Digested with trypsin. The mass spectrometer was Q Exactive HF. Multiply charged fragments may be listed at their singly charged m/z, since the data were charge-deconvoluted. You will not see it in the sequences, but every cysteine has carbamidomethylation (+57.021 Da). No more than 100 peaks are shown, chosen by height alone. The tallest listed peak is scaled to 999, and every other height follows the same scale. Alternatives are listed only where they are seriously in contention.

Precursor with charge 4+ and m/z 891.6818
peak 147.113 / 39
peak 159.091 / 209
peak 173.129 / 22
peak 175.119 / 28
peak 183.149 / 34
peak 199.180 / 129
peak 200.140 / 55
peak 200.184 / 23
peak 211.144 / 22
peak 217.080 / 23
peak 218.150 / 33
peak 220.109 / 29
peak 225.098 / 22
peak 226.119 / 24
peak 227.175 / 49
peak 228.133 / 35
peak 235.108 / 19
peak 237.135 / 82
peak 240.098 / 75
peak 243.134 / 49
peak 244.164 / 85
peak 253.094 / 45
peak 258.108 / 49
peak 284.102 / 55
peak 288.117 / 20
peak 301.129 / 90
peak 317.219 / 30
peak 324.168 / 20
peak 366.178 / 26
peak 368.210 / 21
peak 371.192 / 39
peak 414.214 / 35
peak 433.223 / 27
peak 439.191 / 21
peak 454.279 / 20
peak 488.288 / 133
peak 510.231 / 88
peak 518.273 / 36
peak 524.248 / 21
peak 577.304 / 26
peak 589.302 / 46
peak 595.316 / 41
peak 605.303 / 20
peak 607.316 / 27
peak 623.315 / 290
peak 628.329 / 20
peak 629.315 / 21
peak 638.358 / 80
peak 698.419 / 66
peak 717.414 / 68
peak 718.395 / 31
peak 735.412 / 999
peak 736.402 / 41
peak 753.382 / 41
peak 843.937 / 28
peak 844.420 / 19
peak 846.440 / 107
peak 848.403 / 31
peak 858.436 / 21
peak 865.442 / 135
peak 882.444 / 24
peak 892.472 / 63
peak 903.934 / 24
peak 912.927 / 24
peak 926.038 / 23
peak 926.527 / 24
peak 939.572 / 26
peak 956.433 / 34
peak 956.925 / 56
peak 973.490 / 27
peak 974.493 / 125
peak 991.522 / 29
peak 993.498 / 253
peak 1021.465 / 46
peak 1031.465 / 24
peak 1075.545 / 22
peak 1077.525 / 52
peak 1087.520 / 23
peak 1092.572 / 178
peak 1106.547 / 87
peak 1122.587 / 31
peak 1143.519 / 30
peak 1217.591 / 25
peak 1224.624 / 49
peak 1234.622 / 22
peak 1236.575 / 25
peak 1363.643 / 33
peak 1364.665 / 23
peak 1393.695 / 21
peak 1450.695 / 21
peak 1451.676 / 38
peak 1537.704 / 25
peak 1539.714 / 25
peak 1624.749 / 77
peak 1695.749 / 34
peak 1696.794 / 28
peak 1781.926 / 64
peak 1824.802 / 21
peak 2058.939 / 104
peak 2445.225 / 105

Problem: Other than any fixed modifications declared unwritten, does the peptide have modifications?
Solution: None to report.

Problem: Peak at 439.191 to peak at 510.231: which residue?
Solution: The observed gap, 71.040, agrees with the residue mass of alanine (A), 71.037.

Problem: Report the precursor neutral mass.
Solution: From (m/z − 1.00728) × 4 we get 3562.698 Da.

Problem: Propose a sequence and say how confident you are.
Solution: VHSDAILEQVWNIFSEASSSEQDQQPPSHVAK (confidence 0.99)

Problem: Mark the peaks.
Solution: y1 = 147.113; imm W = 159.091; int IL-CO = 199.180; y2-H2O = 200.140; int IL-CO M+1 = 200.184; int SE = 217.080; y2 = 218.150; int HS = 225.098; int QP = 226.119; int IL = 227.175; int QV = 228.133; int FS = 235.108; b2 = 237.135; int EQ-H2O = 240.098; int LE = 243.134; int EQ = 258.108; int SEA = 288.117; int WN = 301.129; y3 = 317.219; b3 = 324.168; y7++ = 368.210; int LEQ = 371.192; int QVW = 414.214; b8++ = 433.223; b4 = 439.191; y4 = 454.279; b5 = 510.231; int PPSHV = 518.273; a6 = 595.316; b6-H2O = 605.303; b6 = 623.315; y6 = 638.358; y7-H2O = 717.414; b7-H2O = 718.395; y7 = 735.412; b7 = 736.402; b13++ = 753.382; y8-NH3 = 846.440; y16++ = 848.403; b8 = 865.442; y17-H2O++ = 903.934; y17++ = 912.927; y18++ = 956.433; y9-NH3 = 974.493; y9 = 991.522; b9 = 993.498; y19-NH3++ = 1021.465; b10-NH3 = 1075.545; y20-H2O++ = 1077.525; b10 = 1092.572; y10 = 1106.547; y21++ = 1143.519; y11-NH3 = 1217.591; y11 = 1234.622; y22++ = 1236.575; y12 = 1363.643; y13 = 1450.695; y14 = 1537.704; y15 = 1624.749; y17 = 1824.802; y19 = 2058.939